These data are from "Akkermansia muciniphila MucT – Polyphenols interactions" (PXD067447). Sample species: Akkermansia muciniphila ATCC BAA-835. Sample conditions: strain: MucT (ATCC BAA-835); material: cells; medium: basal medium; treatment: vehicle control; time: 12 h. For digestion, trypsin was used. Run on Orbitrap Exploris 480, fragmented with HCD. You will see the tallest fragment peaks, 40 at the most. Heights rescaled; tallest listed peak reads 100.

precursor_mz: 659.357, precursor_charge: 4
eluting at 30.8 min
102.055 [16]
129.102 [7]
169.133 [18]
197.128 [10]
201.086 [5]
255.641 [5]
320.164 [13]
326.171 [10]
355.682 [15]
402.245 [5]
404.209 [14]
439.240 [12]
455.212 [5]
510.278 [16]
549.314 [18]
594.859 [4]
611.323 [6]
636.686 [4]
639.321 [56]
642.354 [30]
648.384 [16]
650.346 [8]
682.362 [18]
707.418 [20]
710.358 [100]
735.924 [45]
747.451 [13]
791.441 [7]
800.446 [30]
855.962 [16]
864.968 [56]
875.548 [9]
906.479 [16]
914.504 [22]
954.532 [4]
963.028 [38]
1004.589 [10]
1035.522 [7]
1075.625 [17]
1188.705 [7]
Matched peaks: y3 +INR = 402.245, y4 +F = 549.314, y5 +V = 648.384, y6 +V = 747.451, y7 +K = 875.548, y8 +E = 1004.589, y9 +A = 1075.625, y10 +L = 1188.705, y10^2 = 594.859, y12^2 +PQ = 707.418, y13^2 +G = 735.924, y14^2 +E = 800.446, y15^2 +E = 864.968, y16^2 +V = 914.504, y17^2 +P = 963.028, y17^3 = 642.354, b4 = 439.240, b5 +A = 510.278, b5^2 = 255.641, b6 +E = 639.321, b6^2 = 320.164, b7 +A = 710.358, b7^2 = 355.682, b8^2 +P = 404.209, b9 +V = 906.479, b10 +E = 1035.522, y14-H2O^2 = 791.441, y15-H2O^2 = 855.962, a6 = 611.323, a7 = 682.362, int PV-CO = 169.133, int PV = 197.128, int AE = 201.086, int PVE = 326.171, int PVEE = 455.212, imm E = 102.055
ID: RGPQAEAPVEEGPQLAEKVVFINR (prob. 99%)
Modifications: none; Chemical formula: C116H188N34O36; Calculated mass: 2633.3925 Da; Source protein: Small ribosomal subunit protein uS5 (rpsE, A0A2N8I790); Residues: 52-75; Protein's organism: Akkermansia muciniphila; Precursor neutral mass: 2633.399 Da; Order not shown by the fragments: R1-Q4, P13-Q14, I22-R24